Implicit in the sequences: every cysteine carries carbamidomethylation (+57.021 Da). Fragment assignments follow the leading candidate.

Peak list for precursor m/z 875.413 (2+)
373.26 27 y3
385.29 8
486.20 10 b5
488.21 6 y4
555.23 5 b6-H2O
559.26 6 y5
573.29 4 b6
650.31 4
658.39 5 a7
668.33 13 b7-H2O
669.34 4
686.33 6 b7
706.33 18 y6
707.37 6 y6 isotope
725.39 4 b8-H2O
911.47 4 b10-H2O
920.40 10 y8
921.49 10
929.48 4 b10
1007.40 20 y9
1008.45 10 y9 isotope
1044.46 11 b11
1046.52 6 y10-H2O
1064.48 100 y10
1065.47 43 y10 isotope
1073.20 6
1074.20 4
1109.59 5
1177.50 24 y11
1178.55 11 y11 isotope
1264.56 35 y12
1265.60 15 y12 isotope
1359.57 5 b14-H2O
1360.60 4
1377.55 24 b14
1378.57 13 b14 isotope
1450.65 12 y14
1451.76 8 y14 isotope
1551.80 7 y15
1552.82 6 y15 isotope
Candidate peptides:
1. TPTGESIGSVDFADPEK (99%)
Calculated mass: 1748.8105 Da; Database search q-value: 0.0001; Protein match: PA14 domain-containing protein (Bd3184, Q6MIH4); Protein's organism: Bdellovibrio bacteriovorus; Order not shown by the fragments: T1-P2, G4-E5, P15-K17

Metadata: The sample: organism: Bdellovibrio bacteriovorus; material: cells; extract: sucrose gradient top fraction (soluble cytosolic proteins); method: LTQ Orbitrap Velos, CID, 120 min stepped gradient. Proteins were digested with trypsin. Acquired with CID fragmentation. Low-resolution MS/MS; allow 0.5 m/z on fragment masses.